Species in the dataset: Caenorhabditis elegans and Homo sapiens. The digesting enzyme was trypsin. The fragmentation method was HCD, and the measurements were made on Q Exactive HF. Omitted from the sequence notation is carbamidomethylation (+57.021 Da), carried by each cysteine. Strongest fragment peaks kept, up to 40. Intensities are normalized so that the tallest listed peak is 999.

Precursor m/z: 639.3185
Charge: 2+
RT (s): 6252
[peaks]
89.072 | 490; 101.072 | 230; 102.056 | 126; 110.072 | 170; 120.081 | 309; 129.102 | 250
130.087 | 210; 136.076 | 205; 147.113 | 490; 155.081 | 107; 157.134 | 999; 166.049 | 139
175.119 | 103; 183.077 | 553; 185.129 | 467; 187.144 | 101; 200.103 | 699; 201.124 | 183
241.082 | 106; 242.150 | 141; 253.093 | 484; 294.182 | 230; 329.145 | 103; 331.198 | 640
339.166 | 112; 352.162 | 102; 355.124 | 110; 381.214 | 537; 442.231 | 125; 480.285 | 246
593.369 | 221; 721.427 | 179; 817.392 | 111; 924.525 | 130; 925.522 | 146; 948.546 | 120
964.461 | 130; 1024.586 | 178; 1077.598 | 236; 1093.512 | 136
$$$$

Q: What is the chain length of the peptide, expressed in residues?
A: Residues: 11.

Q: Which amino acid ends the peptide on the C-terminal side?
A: Lysine, K.

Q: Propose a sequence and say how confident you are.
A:
1. AIEFDLEEPSK | very high

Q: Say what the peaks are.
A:
102.06 → immonium E
120.08 → immonium F
129.10 → y1-H2O
130.09 → y1-NH3
147.11 → y1
157.13 → a2
185.13 → b2
331.20 → y3
442.23 → y4-H2O
817.39 → y7
964.46 → y8
1093.51 → y9

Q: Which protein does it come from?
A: THO complex subunit 2 (thoc-2, Q18033, Caenorhabditis elegans), residues 1381 to 1391.